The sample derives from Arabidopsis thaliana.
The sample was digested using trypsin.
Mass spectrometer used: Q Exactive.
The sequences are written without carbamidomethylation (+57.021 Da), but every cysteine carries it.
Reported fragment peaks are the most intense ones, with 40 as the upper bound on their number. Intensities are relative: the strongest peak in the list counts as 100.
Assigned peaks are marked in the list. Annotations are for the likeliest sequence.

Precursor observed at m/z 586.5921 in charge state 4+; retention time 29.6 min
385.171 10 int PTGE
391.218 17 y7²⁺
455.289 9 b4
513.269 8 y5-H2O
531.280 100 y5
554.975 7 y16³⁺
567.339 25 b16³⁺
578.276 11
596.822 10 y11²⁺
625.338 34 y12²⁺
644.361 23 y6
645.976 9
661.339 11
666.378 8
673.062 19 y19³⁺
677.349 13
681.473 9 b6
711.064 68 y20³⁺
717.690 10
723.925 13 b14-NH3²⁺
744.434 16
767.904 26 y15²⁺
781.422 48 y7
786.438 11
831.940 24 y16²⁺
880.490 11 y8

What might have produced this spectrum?
  IVNKLLKGEVGPNTVHIPTGEK | confident

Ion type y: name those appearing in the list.
y5, y6, y7, y8, y11, y12, y15, y16, y19 and y20.

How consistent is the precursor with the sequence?
The m/z calculates to 586.5903, so the error is +3.0 ppm.

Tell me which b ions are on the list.
b4, b6 and b16.